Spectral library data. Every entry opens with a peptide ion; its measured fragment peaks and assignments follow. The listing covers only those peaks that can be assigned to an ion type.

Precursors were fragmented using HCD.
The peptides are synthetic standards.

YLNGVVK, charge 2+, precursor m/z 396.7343
129.102 → 4 = y1-H2O
130.087 → 4 = y1-NH3
136.076 → 100 = immonium Y
147.113 → 8 = y1
172.072 → 3 = internal-NG
228.171 → 3 = y2-H2O
246.181 → 20 = y2
249.160 → 71 = a2
271.140 → 20 = internal-NGV
277.154 → 11 = b2
285.157 → 2 = internal-LNG
345.250 → 2 = y3
370.208 → 7 = internal-NGVV
384.223 → 3 = internal-LNGV
388.221 → 3 = precursor-NH3++
391.198 → 1 = b3
402.271 → 10 = y4
499.287 → 8 = y5-NH3
516.314 → 83 = y5
547.285 → 2 = b5
612.374 → 3 = y6-NH3
629.398 → 47 = y6
Probability correct: 0.99

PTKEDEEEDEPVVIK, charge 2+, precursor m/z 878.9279
129.102 → 31 = y1-H2O
130.086 → 7 = y1-NH3
147.113 → 26 = y1
171.113 → 10 = a2
199.108 → 11 = b2
230.150 → 9 = internal-TK
260.197 → 45 = y2
296.196 → 6 = internal-PVV
327.201 → 23 = b3
359.264 → 21 = y3
456.248 → 27 = b4
555.387 → 35 = y5
571.272 → 27 = b5
601.736 → 9 = b10++
650.268 → 15 = b11++
682.299 → 9 = b6-H2O
684.428 → 31 = y6
699.796 → 29 = b12++
700.307 → 39 = b6
740.326 → 7 = b13-H2O++
749.333 → 41 = b13++
779.876 → 100 = y13++
799.453 → 14 = y7
805.877 → 10 = b14++
811.343 → 7 = b7-H2O
821.385 → 9 = y14-H2O++
829.357 → 16 = b7
830.399 → 43 = y14++
869.924 → 63 = precursor-H2O++
928.496 → 20 = y8
958.393 → 10 = b8
1057.533 → 26 = y9
1073.428 → 30 = b9
1186.588 → 25 = y10
1202.465 → 34 = b10
1301.611 → 40 = y11
1398.591 → 19 = b12
1430.634 → 46 = y12
1497.655 → 36 = b13
1610.750 → 7 = b14
Probability correct: 0.99

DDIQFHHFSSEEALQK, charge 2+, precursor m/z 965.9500
257.162 → 22 = y2-H2O
258.144 → 41 = y2-NH3
275.172 → 36 = y2
388.253 → 20 = y3
459.287 → 25 = y4
472.209 → 26 = b4
730.357 → 18 = y12++
736.801 → 23 = b12++
737.307 → 25 = b12++ isotope
756.330 → 43 = b6
772.325 → 90 = b13++
794.376 → 29 = y13++
828.868 → 31 = b14++
850.930 → 100 = y14++
891.447 → 23 = y8
892.899 → 63 = b15++
908.435 → 33 = y15++
956.950 → 81 = precursor-H2O++
1038.515 → 52 = y9
1175.570 → 64 = y10
1312.643 → 30 = y11
1472.601 → 28 = b12
1543.636 → 23 = b13
1656.742 → 54 = b14
Probability correct: 0.99